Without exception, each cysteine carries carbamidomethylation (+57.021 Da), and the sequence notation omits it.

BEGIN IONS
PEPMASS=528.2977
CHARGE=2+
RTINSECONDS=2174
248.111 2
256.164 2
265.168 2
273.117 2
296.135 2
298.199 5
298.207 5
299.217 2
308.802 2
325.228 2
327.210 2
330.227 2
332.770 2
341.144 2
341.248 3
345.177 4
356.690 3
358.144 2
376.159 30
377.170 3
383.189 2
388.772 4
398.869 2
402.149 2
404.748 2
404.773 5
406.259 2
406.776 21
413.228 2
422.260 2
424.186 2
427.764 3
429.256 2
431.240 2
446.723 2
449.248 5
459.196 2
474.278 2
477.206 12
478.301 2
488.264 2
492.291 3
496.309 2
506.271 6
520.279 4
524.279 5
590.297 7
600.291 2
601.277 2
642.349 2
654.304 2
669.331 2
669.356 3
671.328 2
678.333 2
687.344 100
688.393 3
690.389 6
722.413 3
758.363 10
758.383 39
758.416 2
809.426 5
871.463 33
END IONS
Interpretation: ALLAPITHGY
Chance of being right: 99%
Monoisotopic mass: 1054.5811 Da
Backbone bonds with an ion: 6 of 9
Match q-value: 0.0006
Protein match: Outer membrane lipoprotein (CCNA_03806, A0A0H3CCK7)
Residues: 81-90
Taxon: Caulobacter vibrioides
Observed mass: 1054.581 Da
Termini: one end was not made by the enzyme
Order taken from the database: A1-L2, H8-Y10
What each peak is: 687.344 y6; 758.383 y7; 871.463 y8; 376.159 y3; 477.206 y4; 590.297 y5; 506.271 PITHG internal; 449.248 PITH internal; 298.207 b3; 459.196 y4-H2O; 669.331 y6-H2O; 296.135 THG internal

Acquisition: Sample species: Caulobacter vibrioides NA1000. Periplasmic/OM extraction with Zwittergent, FASP digestion with trypsin or trypsin/Glu-C, nanoElute C18 column, timsTOF Pro PASEF, Mascot search. Experimental condition: strain: NA1000; medium: PYE. The proteins were cleaved with trypsin. Mass spectrometer used: timsTOF Pro.